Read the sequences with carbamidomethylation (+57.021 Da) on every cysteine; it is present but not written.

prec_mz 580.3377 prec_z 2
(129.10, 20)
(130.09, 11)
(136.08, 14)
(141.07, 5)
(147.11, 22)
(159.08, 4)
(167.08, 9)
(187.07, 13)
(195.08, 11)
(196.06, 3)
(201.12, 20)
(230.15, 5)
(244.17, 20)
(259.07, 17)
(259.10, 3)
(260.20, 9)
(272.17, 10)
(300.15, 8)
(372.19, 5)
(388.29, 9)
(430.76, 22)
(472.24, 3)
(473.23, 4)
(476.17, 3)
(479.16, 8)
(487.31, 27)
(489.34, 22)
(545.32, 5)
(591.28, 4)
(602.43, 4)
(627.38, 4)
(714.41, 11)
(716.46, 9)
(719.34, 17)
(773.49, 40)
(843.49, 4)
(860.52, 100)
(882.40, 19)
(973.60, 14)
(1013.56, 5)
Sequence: ADISGNITKIK [99%]
Mods: none; Bonds covered: 9 of 10; Protein's organism: Homo sapiens; Precursor neutral mass: 1158.661 Da
Annotated peaks:
(129.10, 20) y1-H2O+
(130.09, 11) y1-NH3+
(136.08, 14) unknown
(141.07, 5) unknown
(147.11, 22) y1+
(159.08, 4) a2+
(167.08, 9) unknown
(187.07, 13) b2+
(195.08, 11) unknown
(196.06, 3) unknown
(201.12, 20) int. IS
(230.15, 5) int. TK
(244.17, 20) unknown
(259.07, 17) unknown
(259.10, 3) int. SGN
(260.20, 9) y2+
(272.17, 10) unknown
(300.15, 8) b3+
(372.19, 5) int. ISGN
(388.29, 9) y3+
(430.76, 22) y8++
(472.24, 3) unknown
(473.23, 4) unknown
(476.17, 3) unknown
(479.16, 8) unknown
(487.31, 27) y9++
(489.34, 22) y4+
(545.32, 5) unknown
(591.28, 4) unknown
(602.43, 4) y5+
(627.38, 4) unknown
(714.41, 11) unknown
(716.46, 9) y6+
(719.34, 17) unknown
(773.49, 40) y7+
(843.49, 4) y8-NH3+
(860.52, 100) y8+
(882.40, 19) unknown
(973.60, 14) y9+
(1013.56, 5) b10+

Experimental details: The biological source of the sample is Homo sapiens. Protein digestion was performed with trypsin. The peptide ions were fragmented by HCD.